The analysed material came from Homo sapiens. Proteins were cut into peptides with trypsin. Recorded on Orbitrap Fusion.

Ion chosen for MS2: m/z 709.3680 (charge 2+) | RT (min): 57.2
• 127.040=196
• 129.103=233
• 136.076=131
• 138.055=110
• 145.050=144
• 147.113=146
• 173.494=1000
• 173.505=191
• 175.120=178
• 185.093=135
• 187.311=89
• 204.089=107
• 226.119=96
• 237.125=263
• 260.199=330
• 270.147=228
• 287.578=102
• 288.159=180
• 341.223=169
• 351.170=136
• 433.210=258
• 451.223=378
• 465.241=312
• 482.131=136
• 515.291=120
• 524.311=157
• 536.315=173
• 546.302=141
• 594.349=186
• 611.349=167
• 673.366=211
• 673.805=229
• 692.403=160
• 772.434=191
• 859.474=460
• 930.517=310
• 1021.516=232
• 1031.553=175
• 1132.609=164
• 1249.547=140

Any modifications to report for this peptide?
Modifications to report: none.

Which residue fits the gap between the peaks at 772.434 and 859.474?
gap=87.040; residue=serine (S); residue mass=87.032

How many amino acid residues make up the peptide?
Length: 15 residues.

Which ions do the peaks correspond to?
{"y1": 175.120, "b2": 185.093, "y5": 515.291, "y7": 673.366, "y8": 772.434, "y9": 859.474, "y11": 1031.553, "y12": 1132.609}

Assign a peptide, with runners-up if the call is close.
1. SPTTTASVSATAAPR, probability 0.99

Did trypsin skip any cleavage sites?
No missed sites.

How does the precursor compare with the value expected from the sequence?
+0.4 ppm, based on a calculated m/z of 709.3677.